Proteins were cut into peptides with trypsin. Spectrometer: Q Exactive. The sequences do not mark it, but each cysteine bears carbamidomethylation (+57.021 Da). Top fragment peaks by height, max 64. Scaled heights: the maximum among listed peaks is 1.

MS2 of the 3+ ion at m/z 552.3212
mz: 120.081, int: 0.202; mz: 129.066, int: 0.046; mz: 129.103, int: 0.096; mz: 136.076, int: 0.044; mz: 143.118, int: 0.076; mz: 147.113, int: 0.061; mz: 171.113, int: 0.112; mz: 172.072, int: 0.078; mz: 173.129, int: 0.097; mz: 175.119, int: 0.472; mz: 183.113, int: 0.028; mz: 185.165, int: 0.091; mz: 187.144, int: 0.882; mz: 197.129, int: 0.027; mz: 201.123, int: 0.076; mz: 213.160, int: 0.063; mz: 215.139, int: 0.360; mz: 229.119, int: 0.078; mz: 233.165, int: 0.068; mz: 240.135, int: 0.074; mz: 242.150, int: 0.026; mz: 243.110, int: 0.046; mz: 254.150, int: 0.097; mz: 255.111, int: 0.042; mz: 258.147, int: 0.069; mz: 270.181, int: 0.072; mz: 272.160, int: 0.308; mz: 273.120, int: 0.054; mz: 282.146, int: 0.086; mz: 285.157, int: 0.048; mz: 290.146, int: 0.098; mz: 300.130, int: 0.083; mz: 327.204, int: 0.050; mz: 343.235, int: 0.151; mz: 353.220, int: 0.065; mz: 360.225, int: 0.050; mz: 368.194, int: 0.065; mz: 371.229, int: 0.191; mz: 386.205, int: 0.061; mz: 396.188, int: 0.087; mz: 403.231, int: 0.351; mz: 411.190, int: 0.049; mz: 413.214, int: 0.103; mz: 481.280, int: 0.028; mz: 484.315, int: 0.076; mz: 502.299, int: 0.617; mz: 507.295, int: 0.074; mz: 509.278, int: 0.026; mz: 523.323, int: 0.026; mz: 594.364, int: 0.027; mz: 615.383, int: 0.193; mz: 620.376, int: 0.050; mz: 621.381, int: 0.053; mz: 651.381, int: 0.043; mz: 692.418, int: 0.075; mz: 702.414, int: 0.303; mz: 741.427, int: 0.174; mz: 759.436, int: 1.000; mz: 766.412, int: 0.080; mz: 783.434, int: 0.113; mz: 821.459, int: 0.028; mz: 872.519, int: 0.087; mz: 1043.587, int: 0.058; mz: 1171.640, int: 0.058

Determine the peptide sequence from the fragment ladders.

Given a precursor m/z of 552.3212 and a charge of 3+, the neutral mass equals 1653.942 Da.

y series, read from the C-terminus, starting from water plus a proton (19.018):
y1 175.119: +156.101 = R
y2 290.146: +115.027 = D
y3 403.231: +113.085 = L/I
y4 502.299: +99.068 = V
y5 615.383: +113.084 = L/I
y6 702.414: +87.031 = S
y7 759.436: +57.022 = G
y8 872.519: +113.083 = L/I
y10 1043.587: +171.068 = possibly G + N
y? 1171.640: +128.053 = possibly Q, or A + G
Last y -> MH+ (whole peptide): 483.31 = an unresolved gap

From the N-terminus, the b series, with one proton (1.007) as its origin:
b2 215.139: +214.132 = possibly L/I + T
b3 272.160: +57.021 = G
b4 371.229: +99.069 = V
b5 484.315: +113.086 = L/I
b? 783.434: +299.119 = an unresolved gap

These steps get as far as <gap 214.132>GVL<gap 128.053><gap 171.068>LGSLVLDR, leaving the gaps open. L is written for L/I.

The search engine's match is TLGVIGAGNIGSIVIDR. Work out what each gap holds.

214.132 = TL (calculated 214.132)
128.053 = GA (calculated 128.059)
171.068 = GN (calculated 171.064)
The whole peptide comes to 1653.941 Da, against 1653.942 measured.

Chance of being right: 0.99
Annotated peaks: y1+ +R at 175.12; y2+ +D at 290.15; y3+ +I at 403.23; y4+ +V at 502.30; y5+ +I at 615.38; y6+ +S at 702.41; y7+ +G at 759.44; y8+ +I at 872.52; y10+ +GN at 1043.59; y12+ +GA at 1171.64; b2+ +TL at 215.14; b3+ +G at 272.16; b4+ +V at 371.23; b5+ +I at 484.32; b9+ at 783.43; y2-NH3+ at 273.12; y3-NH3+ at 386.21; y7-H2O+ at 741.43; b2-H2O+ at 197.13; b3-H2O+ at 254.15; b4-H2O+ at 353.22; b6-H2O+ at 523.32; b7-H2O+ at 594.36; b8-H2O+ at 651.38; b9-NH3+ at 766.41; a2+ at 187.14; a4+ at 343.24; internal-GA at 129.07; internal-LG-CO at 143.12; internal-LG at 171.11; internal-GN at 172.07; internal-SI-CO at 173.13; internal-SI-H2O at 183.11; internal-VI-CO at 185.17; internal-SI at 201.12; internal-VI at 213.16; internal-ID at 229.12; internal-IGS-H2O at 240.14; internal-IGA at 242.15; internal-AGN at 243.11; internal-IGS at 258.15; internal-LGV at 270.18; internal-GNI at 285.16; internal-GAGN at 300.13; internal-GVIG at 327.20